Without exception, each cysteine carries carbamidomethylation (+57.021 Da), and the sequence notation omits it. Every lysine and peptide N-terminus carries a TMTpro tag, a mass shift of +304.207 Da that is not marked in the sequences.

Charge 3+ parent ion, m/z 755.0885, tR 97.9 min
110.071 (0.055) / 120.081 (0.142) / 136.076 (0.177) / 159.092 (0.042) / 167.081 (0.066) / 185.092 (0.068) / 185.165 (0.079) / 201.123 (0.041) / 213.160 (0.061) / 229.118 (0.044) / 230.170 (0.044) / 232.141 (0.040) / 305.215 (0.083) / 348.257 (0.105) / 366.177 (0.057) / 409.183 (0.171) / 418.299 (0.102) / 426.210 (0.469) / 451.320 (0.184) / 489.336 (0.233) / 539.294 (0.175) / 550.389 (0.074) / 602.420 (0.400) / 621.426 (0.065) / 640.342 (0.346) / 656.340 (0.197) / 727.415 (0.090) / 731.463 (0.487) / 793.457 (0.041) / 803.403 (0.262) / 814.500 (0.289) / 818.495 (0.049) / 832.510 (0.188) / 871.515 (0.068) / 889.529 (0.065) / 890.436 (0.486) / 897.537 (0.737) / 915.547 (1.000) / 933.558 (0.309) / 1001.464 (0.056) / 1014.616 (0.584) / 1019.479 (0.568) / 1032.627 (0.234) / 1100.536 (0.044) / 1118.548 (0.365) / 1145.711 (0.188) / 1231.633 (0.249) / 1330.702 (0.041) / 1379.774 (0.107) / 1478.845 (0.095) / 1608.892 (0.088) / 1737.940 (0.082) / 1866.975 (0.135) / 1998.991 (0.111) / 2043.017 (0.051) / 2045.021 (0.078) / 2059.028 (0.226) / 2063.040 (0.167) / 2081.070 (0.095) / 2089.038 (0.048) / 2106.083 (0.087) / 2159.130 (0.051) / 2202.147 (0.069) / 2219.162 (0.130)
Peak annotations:
232.14: y2
426.21: y4
539.29: y5
640.34: y6
803.40: y7
890.44: y8
1019.48: y9
1118.55: y10
1231.63: y11
1330.70: y12
418.30: b1
489.34: b2
602.42: b3
731.46: b4
832.51: b5
933.56: b6
1032.63: b7
1145.71: b8
409.18: y4-NH3
1001.46: y9-H2O
1100.54: y10-H2O
814.50: b5-H2O
915.55: b6-H2O
1014.62: b7-H2O
185.17: int. VL-CO
201.12: int. TV
213.16: int. VL
229.12: int. VE
136.08: Y immonium
305.22: cleaved tag
Ranked matches:
1) LALETTVLVESYTLPD(-18.01)GR (probable)
Calculated mass: 2262.2432 Da | Precursor error: +0.2 ppm | Bond coverage: 15 of 17 | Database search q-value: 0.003 | Species: Rattus norvegicus | Precursor neutral mass: 2262.244 Da

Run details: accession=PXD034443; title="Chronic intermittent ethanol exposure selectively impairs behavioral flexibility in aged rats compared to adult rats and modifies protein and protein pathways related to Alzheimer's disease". The sample was sourced from Rattus norvegicus. Experimental condition: material: hippocampus; time: aged (70 weeks old at start); tmt mix: ethanol gavage and water gavage rats; fraction: 3. Enzymatic digestion was performed using trypsin. The peptides were measured on Q Exactive HF.